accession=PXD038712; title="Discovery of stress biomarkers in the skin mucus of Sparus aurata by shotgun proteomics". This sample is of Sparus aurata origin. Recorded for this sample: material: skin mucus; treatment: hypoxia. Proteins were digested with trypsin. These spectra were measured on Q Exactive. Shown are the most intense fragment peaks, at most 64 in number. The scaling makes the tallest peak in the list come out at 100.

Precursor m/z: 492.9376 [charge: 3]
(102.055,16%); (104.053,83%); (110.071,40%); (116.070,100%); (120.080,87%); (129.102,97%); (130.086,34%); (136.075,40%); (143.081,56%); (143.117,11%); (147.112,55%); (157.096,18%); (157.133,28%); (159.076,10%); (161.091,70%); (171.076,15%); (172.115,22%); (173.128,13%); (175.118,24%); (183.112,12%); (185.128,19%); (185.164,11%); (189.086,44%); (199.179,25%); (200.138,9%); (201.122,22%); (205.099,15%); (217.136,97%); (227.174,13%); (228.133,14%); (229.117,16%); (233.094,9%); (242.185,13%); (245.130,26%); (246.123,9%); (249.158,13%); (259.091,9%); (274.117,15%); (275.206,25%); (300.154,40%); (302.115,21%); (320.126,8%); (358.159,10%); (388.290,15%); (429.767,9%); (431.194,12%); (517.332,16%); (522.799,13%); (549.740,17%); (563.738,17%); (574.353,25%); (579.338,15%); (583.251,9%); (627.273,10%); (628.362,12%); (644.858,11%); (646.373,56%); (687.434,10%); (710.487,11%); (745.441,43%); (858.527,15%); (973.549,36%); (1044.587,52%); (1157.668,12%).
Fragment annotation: {"y1 +K": 147.112, "y2 +K": 275.206, "y3 +L": 388.290, "y4 +E": 517.332, "y5 +E": 646.373, "y6 +V": 745.441, "y7 +L": 858.527, "y7 2+": 429.767, "y8 +D": 973.549, "y9 +A": 1044.587, "y9 2+": 522.799, "y10 +L": 1157.668, "y10 2+": 579.338, "y11 2+ +M": 644.858, "b2 +ST": 189.086, "b3 +M": 320.126, "y1-H2O": 129.102, "y1-NH3": 130.086, "y5-H2O": 628.362, "b2-H2O": 171.076, "b3-H2O": 302.115, "a2": 161.091, "int. LAD": 300.154, "int. VEE": 358.159, "int. MLAD": 431.194, "immonium E": 102.055, "immonium M": 104.053}
First choice: STMLADLVEELKK
How sure: almost certain, 99%
Modifications: none
Elemental formula: C64H113N15O22S
Calculated monoisotopic mass: 1475.7905 Da
Bonds covered: 11 of 12
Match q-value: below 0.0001
Measured neutral mass: 1475.791 Da